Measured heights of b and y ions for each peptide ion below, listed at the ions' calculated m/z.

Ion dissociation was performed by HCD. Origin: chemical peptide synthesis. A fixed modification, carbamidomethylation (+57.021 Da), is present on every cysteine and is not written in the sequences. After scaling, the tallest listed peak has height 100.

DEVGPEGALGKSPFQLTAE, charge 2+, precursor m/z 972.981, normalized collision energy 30
245.077(100) b2
1077.557(52) y10
219.098(44) y2
755.321(38) b8
320.145(34) y3
1140.553(32) b12
805.409(30) y7
148.060(29) y1
868.405(27) b9
1190.642(25) y11
344.145(23) b3
433.229(22) y4
401.167(20) b4
756.870(20) b15^2
813.412(20) b16^2
772.901(15) y15^2
561.288(14) y5
892.441(14) y8
1020.536(13) y9
863.936(12) b17^2
1318.700(12) y13
1384.674(12) b14
801.412(11) y16^2
925.426(9) b10
684.284(8) b7
1053.521(7) b11
1261.679(7) y12
498.219(4) b5
899.455(4) b18^2
619.307(3) b13^2
1237.606(2) b13
1512.733(2) b15

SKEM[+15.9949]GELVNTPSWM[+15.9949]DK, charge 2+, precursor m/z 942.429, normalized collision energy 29
779.339(100) y6
994.430(61) y8
890.429(35) b8
216.134(34) b2
1093.498(34) y9
345.177(30) b3
880.387(29) y7
409.175(27) y3
1206.582(24) y10
791.360(21) b7
1392.646(21) y12
1105.519(20) b10
262.140(18) y2
678.276(17) b6
1475.683(15) b13
1004.472(14) b9
595.254(12) y4
492.212(11) b4
147.113(10) y1
682.286(10) y5
549.234(6) b5
1539.682(6) y13
1289.604(5) b12
898.913(3) y15^2
1335.625(3) y11
1622.719(3) b14
1737.746(3) b15

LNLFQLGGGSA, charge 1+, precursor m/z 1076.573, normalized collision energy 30
341.218(100) b3
228.134(96) b2
616.345(42) b5
461.235(30) y6
488.287(26) b4
729.429(24) b6
589.294(17) y7
348.151(11) y5
786.451(8) b7
736.362(6) y8
177.087(3) y2

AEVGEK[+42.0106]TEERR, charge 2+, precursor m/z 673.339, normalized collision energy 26
573.299(100) y9^2
331.220(32) y2
430.733(26) y6^2
201.087(15) b2
175.119(14) y1
460.263(13) y3
1171.559(13) b10
1015.458(11) b9
523.765(8) y8^2
656.325(8) b6
886.415(6) b8
300.155(5) b3
1046.522(4) y8
637.820(3) y10^2
357.177(2) b4
486.219(2) b5
690.353(2) y5
860.458(2) y6

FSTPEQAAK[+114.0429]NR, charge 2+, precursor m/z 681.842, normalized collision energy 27
514.268(100) y8^2
1027.528(50) y8
564.791(36) y9^2
801.433(18) y6
673.374(16) y5
602.337(12) y4
930.475(9) y7
289.162(5) y2
531.300(5) y3
1128.576(4) y9
608.307(3) y10^2
235.108(2) b2
1074.521(2) b9
175.119(1) y1
401.220(1) y6^2
562.251(1) b5
1215.608(1) y10

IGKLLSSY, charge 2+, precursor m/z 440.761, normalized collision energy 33
182.081(100) y1
767.430(49) y7
412.292(47) b4
269.113(41) y2
299.208(23) b3
171.113(12) b2
525.376(11) b5
612.408(8) b6
710.408(8) y6
356.145(7) y3
699.440(7) b7
469.229(4) y4
582.313(3) y5

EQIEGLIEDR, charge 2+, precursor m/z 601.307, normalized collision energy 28
702.378(100) y6
831.421(90) y7
944.505(61) y8
258.108(53) b2
532.273(53) y4
419.188(38) y3
290.146(15) y2
645.357(15) y5
175.119(11) y1
371.193(8) b3
472.756(8) y8^2
500.235(2) b4
670.341(2) b6
416.214(1) y7^2
557.257(1) b5

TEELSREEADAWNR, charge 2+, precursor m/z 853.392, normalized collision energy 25
546.278(100) y4
1160.507(85) b10
738.347(32) y12^2
673.826(20) y11^2
175.119(9) y1
732.342(9) y6
974.443(8) b8
1531.666(7) b13
1231.544(6) b11
990.428(5) y8
231.098(4) b2
360.140(4) b3
861.385(4) y7
1417.623(4) b12
617.284(3) y10^2
716.357(3) b6
289.162(2) y2
661.305(2) y5
1045.480(2) b9

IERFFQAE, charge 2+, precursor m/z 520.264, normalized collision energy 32
821.430(100) b6
148.060(83) y1
219.098(54) y2
693.372(54) b5
892.468(28) b7
399.235(18) b3
797.394(17) y6
926.437(17) y7
546.303(14) b4
411.219(10) b6^2
243.134(8) b2
347.190(6) b5^2
446.737(4) b7^2

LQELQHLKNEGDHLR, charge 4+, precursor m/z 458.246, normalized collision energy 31
609.821(100) y10^2
425.262(84) y3
597.310(76) y5
840.396(66) y7
530.278(63) y13^3
484.749(55) y8^2
541.291(55) y9^2
242.150(50) b2
726.353(42) y6
968.491(37) y8
406.883(32) y10^3
487.264(32) y12^3
730.392(32) y12^2
175.119(26) y1
213.135(26) y3^2
299.159(26) y5^2
288.203(24) y2
540.289(21) y4
371.193(16) b3
420.702(16) y7^2
673.850(16) y11^2
1081.575(13) y9
572.964(11) y14^3
749.394(11) b6
794.913(11) y13^2
270.648(3) y4^2
363.680(3) y6^2
449.569(3) y11^3

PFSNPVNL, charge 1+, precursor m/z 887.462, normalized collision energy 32
446.203(100) b4
442.266(93) y4
543.256(40) b5
245.128(39) b2
246.145(38) y2
332.160(30) b3
642.325(20) b6
756.367(14) b7
556.309(8) y5
345.213(5) y3

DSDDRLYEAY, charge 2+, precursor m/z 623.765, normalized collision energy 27
994.411(100) b8
182.081(81) y1
1065.448(72) b9
253.118(36) y2
865.369(31) b7
702.305(18) b6
1044.463(11) y8
497.709(7) b8^2
203.066(6) b2
589.221(6) b5
929.436(4) y7
433.188(3) b7^2
351.656(2) b6^2
382.161(2) y3
533.228(2) b9^2

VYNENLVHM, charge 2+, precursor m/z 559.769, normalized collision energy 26
856.398(100) y7
263.139(30) b2
1019.461(24) y8
287.117(22) y2
742.355(18) y6
510.234(15) y8^2
613.313(13) y5
386.186(9) y3
377.182(6) b3
428.703(5) y7^2
499.270(5) y4
485.243(3) b8^2
506.225(3) b4
733.352(3) b6
150.058(2) y1